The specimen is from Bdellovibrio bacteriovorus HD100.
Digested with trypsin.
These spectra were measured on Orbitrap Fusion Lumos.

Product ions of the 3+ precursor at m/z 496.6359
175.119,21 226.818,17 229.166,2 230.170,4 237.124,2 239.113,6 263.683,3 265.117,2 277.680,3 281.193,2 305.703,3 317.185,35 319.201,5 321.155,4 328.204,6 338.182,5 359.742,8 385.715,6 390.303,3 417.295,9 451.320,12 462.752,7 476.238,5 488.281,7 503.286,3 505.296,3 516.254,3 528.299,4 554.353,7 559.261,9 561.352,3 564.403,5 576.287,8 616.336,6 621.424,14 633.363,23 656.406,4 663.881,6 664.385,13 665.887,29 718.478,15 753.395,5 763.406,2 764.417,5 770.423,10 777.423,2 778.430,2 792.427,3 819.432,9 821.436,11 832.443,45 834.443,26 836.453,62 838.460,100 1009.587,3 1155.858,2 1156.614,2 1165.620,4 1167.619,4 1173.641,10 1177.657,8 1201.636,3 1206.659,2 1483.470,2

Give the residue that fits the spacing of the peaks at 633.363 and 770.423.
The difference is 137.060, which corresponds to histidine (H), residue mass 137.059.

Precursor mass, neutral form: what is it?
(m/z − 1.00728) × 3 = 1486.886 Da.

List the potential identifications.
[+304.2071]-RGDHPGIK[+304.2071]
Estimated probability: 99%

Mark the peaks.
b3(2+) 317.185; y4(2+) 359.742; b4(2+) 385.715; y1 451.320; b6(2+) 462.752; y7-18(2+) 505.296; y2 564.403; b3-17 616.336; y3 621.424; b3 633.363; y4 718.478; b4-17 753.395; b4 770.423

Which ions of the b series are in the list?
b3, b4 and b6.

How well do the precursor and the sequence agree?
Theoretical m/z 496.6361; mass error -0.4 ppm.

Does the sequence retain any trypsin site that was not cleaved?
1 found, after R1.